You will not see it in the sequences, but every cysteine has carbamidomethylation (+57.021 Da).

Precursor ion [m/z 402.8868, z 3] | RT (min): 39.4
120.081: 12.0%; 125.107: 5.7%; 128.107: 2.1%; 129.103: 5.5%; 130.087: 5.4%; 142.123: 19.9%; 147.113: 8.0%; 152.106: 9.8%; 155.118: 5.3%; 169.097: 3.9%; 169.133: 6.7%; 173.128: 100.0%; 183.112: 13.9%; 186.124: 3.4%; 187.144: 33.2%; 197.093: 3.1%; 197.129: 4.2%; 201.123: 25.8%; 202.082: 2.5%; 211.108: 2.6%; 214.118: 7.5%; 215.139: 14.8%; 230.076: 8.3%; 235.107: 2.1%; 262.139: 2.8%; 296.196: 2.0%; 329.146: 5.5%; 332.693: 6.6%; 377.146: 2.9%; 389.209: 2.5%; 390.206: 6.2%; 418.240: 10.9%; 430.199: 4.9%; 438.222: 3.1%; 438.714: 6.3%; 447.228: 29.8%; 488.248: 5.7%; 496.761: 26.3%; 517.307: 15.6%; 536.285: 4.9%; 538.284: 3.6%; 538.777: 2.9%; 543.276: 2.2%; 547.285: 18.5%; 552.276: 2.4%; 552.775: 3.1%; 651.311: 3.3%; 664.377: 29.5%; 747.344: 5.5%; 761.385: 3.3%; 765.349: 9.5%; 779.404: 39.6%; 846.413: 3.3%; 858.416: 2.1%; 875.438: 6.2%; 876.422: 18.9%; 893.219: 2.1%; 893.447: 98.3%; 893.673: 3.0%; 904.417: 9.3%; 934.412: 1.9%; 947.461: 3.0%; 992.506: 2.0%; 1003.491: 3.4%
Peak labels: 147.113 [y1] | 262.139 [y2] | 418.240 [y3] | 517.307 [y4] | 664.377 [y5] | 332.693 [y5 2+] | 779.404 [y6] | 390.206 [y6 2+] | 893.447 [y7] | 447.228 [y7 2+] | 992.506 [y8] | 496.761 [y8 2+] | 547.285 [y9 2+] | 215.139 [b2] | 543.276 [b5] | 129.103 [y1-H2O] | 130.087 [y1-NH3] | 875.438 [y7-H2O] | 876.422 [y7-NH3] | 438.222 [y7-H2O 2+] | 438.714 [y7-NH3 2+] | 488.248 [y8-NH3 2+] | 538.284 [y9-H2O 2+] | 538.777 [y9-NH3 2+] | 197.129 [b2-H2O] | 296.196 [b3-H2O] | 187.144 [a2] | 173.128 [TV-CO internal] | 183.112 [TV-H2O internal] | 186.124 [VN-CO internal] | 201.123 [TV internal] | 202.082 [ND-CO internal] | 214.118 [VN internal] | 230.076 [ND internal] | 329.146 [VND internal] | 377.146 [NDF internal] | 120.081 [imm F]
Suggested sequence: LTVNDFVRDK
Certainty: 99%
Modified residues: none
Chemical formula: C53H87N15O17
Calculated monoisotopic mass: 1205.6404 Da
Precursor mass error: -1.5 ppm
Intensity explained: 82%
Backbone bonds with an ion: 9 of 9
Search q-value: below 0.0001
Precursor neutral mass: 1205.639 Da

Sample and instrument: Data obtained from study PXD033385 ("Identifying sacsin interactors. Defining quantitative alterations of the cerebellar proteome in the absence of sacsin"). The study covers Homo sapiens and Mus musculus. Recorded for this sample: strain: C57BL/6; material: cerebellum; genotype: wild type; extract: whole tissue lysate (8 M urea); method: Orbitrap Exploris 480. For digestion, trypsin was used. The fragmentation method was HCD.